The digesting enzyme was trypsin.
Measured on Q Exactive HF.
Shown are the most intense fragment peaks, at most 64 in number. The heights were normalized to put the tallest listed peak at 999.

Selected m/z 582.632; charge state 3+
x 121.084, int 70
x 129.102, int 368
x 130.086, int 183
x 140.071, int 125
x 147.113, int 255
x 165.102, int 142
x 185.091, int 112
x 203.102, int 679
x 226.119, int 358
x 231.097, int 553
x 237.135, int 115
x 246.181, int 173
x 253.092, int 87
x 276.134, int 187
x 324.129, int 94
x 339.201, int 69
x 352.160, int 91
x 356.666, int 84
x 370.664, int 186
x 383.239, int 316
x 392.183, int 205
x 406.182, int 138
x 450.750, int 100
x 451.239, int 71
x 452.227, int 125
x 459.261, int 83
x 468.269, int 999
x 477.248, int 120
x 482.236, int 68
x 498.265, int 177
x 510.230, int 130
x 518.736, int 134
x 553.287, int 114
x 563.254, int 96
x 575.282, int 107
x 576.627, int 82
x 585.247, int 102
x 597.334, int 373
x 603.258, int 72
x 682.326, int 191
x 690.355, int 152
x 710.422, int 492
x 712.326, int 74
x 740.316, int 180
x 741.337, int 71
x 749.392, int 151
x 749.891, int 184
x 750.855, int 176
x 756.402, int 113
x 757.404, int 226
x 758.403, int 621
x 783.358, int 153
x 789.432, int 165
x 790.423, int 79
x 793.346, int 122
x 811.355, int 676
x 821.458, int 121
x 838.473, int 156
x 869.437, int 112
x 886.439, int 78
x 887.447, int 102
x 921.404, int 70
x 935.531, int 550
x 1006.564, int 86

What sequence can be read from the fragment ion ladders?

Precursor (3+) at m/z 582.632: neutral mass 1744.874 Da.

y fragments, read from the C-terminus, starting with one water and one proton (19.018):
y1 147.113: +128.095 = K
y2 246.181: +99.068 = V
y3 383.239: +137.058 = H
y4 498.265: +115.026 = D
y5 597.334: +99.069 = V
y6 710.422: +113.088 = L/I
y7 838.473: +128.051 = Q
y8 935.531: +97.058 = P
y9 1006.564: +71.033 = A
What remains between the final y ion and the whole peptide (MH+)? 739.32 = a gap, not read here

The b-ion series, read from the N-terminus, with a start of 1.007 (one proton):
b2 231.097: +230.090 = perhaps E + T, or M + V (order unknown)
b? 603.258: +372.161 = tentatively W + W
b? 740.316: +137.058 = H
b? 811.355: +71.039 = A

Together the steps give <230.090><372.161>HAPQLVDHVK, with each open stretch written as its mass. Mass does not tell L from I, so L stands for either.

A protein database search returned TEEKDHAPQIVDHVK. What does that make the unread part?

TE accounts for the 230.090 gap (calc. 230.090).
EKD accounts for the 372.161 gap (calc. 372.164).
Its calculated mass is 1744.874 Da, and the precursor gives 1744.874.

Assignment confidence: very strong, 99%
Fragment matches:
129.10  y1-H2O
130.09  y1-NH3
147.11  y1
203.10  a2
226.12  PQ internal
231.10  b2
237.14  HV internal
246.18  y2
253.09  DH internal
324.13  DHA internal
339.20  PQI internal
352.16  VDH internal
370.66  b6 2+
383.24  y3
406.18  b7 2+
452.23  KDHA internal
459.26  y8-H2O 2+
468.27  y8 2+
498.27  y4
510.23  b9-NH3 2+
518.74  b9 2+
575.28  b10 2+
576.63  precursor-H2O 3+
585.25  b5-H2O
597.33  y5
603.26  b5
682.33  b12 2+
690.36  PQIVDH internal
710.42  y6
712.33  a6
740.32  b6
749.39  y13-H2O 2+
749.89  y13-NH3 2+
750.86  b13 2+
758.40  y13 2+
783.36  a7
793.35  b7-H2O
811.36  b7
821.46  y7-NH3
838.47  y7
935.53  y8
1006.56  y9